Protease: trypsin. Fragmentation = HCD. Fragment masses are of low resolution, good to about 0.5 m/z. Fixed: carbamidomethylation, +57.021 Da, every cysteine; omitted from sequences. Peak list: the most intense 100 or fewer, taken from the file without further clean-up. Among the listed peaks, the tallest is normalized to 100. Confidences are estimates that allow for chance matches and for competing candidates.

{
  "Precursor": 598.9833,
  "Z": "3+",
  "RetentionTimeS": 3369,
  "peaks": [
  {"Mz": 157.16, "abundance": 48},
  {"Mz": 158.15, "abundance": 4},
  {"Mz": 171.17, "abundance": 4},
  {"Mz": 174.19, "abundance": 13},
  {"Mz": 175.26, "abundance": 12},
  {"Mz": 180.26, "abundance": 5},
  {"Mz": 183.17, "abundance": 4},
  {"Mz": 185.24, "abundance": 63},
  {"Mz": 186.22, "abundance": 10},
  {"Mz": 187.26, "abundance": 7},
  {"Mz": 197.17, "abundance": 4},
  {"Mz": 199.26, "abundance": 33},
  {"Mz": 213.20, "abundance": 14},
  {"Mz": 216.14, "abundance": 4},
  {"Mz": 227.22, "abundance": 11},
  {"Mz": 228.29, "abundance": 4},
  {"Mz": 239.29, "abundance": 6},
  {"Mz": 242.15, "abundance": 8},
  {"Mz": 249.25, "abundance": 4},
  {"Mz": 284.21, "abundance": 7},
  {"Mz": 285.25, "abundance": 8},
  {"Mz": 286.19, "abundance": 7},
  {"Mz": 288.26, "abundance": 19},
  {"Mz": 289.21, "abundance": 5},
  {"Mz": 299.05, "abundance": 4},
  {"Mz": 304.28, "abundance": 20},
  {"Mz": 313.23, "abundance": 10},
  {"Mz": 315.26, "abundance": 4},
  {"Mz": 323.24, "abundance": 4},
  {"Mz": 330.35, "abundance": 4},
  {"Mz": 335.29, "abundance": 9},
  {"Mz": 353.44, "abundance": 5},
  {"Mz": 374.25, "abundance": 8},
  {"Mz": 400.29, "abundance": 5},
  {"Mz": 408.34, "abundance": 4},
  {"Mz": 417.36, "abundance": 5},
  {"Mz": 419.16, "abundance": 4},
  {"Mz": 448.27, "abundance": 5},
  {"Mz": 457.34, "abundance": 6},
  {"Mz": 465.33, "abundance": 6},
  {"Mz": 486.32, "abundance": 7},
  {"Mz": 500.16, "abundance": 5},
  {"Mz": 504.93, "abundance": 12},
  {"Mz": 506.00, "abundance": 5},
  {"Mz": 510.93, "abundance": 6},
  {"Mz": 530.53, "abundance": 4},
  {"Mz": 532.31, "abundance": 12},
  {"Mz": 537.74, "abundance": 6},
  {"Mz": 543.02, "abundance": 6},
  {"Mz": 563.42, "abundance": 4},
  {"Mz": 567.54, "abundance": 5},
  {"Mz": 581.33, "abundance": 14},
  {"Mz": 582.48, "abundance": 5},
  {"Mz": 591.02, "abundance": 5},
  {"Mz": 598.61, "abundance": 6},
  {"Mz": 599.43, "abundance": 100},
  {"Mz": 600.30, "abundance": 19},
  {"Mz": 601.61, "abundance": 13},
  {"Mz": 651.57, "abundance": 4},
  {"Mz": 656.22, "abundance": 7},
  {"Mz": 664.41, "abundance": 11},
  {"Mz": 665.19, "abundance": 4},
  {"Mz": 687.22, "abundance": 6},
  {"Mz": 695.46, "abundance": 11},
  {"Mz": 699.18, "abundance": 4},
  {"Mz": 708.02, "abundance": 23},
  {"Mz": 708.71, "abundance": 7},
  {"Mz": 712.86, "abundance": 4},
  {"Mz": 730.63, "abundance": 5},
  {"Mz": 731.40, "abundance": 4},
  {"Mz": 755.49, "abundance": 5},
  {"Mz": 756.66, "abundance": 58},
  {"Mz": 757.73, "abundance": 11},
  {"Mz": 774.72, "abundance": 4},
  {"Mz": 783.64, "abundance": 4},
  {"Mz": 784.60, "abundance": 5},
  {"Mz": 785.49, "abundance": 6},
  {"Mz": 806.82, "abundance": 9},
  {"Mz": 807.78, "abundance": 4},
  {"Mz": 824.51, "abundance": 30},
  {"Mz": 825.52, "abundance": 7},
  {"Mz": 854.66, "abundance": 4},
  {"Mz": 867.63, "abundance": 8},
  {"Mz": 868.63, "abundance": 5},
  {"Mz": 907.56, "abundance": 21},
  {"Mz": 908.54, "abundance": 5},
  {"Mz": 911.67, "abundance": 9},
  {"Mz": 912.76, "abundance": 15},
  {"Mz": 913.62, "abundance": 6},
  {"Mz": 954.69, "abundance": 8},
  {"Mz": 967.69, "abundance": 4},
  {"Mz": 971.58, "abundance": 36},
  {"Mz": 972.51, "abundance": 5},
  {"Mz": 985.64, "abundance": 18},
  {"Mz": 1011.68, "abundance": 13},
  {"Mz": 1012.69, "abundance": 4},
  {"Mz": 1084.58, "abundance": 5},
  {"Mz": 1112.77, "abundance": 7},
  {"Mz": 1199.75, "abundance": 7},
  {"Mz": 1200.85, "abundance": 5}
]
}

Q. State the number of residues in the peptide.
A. Its length is 18 residues.

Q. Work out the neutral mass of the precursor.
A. Using (m/z − 1.00728) × 3, the mass is 1793.928 Da.

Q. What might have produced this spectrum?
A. {"AIVPSGASTGSHEALELR": "99%"}

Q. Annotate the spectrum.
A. 175.26 y1; 288.26 y2; 417.36 y3; 530.53 y4; 601.61 y5; 730.63 y6; 867.63 y7; 954.69 y8; 1011.68 y9; 1112.77 y10; 1199.75 y11; 664.41 y13++; 708.02 y14++; 756.66 y15++; 185.24 b2; 784.60 b9; 400.29 y3-NH3; 157.16 a2 or y1-H2O; 868.63 y7 13C; 1012.69 y9 13C; 1200.85 y11 13C

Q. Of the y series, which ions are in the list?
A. y1, y2, y3, y4, y5, y6, y7, y8, y9, y10, y11, y13, y14 and y15.

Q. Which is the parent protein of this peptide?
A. Enolase (eno, Q9RR60), residues 34 to 51.

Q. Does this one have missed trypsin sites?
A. Missed sites: 0.

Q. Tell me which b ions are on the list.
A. b2 and b9.